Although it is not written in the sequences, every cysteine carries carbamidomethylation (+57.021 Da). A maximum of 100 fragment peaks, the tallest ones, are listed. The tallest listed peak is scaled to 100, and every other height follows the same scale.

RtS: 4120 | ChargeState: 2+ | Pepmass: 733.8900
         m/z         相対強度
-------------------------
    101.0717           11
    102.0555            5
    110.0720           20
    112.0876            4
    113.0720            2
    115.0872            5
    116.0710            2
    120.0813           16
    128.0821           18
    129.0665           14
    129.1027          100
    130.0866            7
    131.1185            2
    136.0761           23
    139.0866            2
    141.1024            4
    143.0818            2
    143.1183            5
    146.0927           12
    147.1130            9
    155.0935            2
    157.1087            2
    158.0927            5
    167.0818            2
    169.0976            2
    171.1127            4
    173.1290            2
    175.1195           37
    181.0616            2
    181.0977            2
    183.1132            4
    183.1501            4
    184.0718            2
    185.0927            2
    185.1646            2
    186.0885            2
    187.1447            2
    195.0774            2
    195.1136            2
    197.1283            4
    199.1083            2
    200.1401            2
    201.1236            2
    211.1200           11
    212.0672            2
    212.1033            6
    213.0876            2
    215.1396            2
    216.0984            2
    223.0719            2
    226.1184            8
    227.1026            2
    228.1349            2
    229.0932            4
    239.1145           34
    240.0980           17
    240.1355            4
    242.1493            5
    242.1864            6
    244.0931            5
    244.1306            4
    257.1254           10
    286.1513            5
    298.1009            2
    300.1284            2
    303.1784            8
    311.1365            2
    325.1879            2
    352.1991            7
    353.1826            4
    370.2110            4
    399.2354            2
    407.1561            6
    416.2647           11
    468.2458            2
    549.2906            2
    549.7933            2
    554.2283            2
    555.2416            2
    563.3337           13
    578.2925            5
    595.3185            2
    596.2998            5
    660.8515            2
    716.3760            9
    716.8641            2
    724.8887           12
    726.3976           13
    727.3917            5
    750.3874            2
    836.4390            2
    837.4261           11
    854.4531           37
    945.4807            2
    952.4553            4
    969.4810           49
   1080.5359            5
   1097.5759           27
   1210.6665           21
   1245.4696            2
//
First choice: QQLKDQYFLQR
How sure: very high, 99%
Modified residues: none; Elemental formula: C66H103N19O19; Calculated mass: 1465.7678 Da; Intensity explained: 56%; Species: Homo sapiens; Neutral mass: 1465.765 Da; Residues the ladder does not order: none
Peak identities:
ion	m/z
a(1)	101.0717
imm. R-NH3	112.0876
imm. F	120.0813
imm. Y	136.0761
y(1)-H2O	157.1087
y(1)-NH3	158.0927
y(1)	175.1195
internal DQ-CO	216.0984
b(2)-H2O	239.1145
b(2)-NH3	240.0980
internal QL	242.1493
internal LK	242.1864
internal DQ	244.0931
internal KD	244.1306
b(2)	257.1254
y(2)-NH3	286.1513
y(2)	303.1784
b(3)-H2O	352.1991
b(3)-NH3	353.1826
b(3)	370.2110
y(3)-NH3	399.2354
internal DQY	407.1561
y(3)	416.2647
y(8)^2+	549.2906
y(8)^2+ M+1	549.7933
internal DQYF	554.2283
y(4)	563.3337
b(5)-H2O	595.3185
b(5)-NH3	596.2998
y(10)-H2O^2+	660.8515
precursor-H2O^2+	724.8887
y(5)	726.3976
y(6)-NH3	837.4261
y(6)	854.4531
y(7)-NH3	952.4553
y(7)	969.4810
y(8)-NH3	1080.5359
y(8)	1097.5759
y(9)	1210.6665

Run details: The sample comes from Homo sapiens. Proteolysis was carried out with trypsin. The data were collected using HCD fragmentation.